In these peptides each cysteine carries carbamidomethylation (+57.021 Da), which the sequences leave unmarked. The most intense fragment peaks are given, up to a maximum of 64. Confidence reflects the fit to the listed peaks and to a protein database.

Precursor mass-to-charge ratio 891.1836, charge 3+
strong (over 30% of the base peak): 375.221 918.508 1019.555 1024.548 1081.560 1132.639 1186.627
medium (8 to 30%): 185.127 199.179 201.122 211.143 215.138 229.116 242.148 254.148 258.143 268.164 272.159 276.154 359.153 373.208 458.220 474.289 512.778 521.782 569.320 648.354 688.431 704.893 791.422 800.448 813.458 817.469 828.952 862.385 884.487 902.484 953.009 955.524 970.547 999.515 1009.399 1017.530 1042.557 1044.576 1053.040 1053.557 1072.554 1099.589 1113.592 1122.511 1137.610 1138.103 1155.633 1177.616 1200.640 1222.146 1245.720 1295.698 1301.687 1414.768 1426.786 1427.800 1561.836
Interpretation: VTRSALANAASIASLLLTTETLVVEK
Probability: 99%
Modified residues: none | Chemical formula: C117H207N31O39 | Calculated mass: 2670.5167 Da | Backbone bonds with an ion: 13 of 25 | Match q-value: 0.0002 | Observed mass: 2670.529 Da | Order taken from the database: V1-T2, R3-N8, A13-L15, T19-L22, E25-K26
Matched peaks: {"y2": 276.154, "y3": 375.221, "y4": 474.289, "y8": 918.508, "y9": 1019.555, "y10": 1132.639, "y11": 1245.720, "b2": 201.122, "b8": 813.458, "b9": 884.487, "b10": 955.524, "b11": 1042.557, "b11++": 521.782, "b12": 1155.633, "b15": 1426.786, "y2-H2O": 258.143, "b11-H2O": 1024.548, "b11-H2O++": 512.778, "b12-H2O++": 569.320, "b14-H2O": 1295.698, "b14-H2O++": 648.354, "b15-H2O++": 704.893, "internal AL": 185.127, "internal LT": 215.138, "internal VE": 229.116, "internal SAL-H2O": 254.148, "internal SAL": 272.159, "b15 iso1": 1427.800}

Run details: Calculus (<10 mg) decalcified with EDTA (Tryps-IN protocol); EDTA supernatant and washed pellet fractions digested with trypsin and Lys-C, C18 StageTip cleanup; LC-MS/MS on Orbitrap Q Exactive Plus. Sample conditions: organism: Homo sapiens; material: dental calculus (archaeological). The proteins underwent trypsin digestion. Acquisition details: instrument Q Exactive Plus, fragmentation HCD.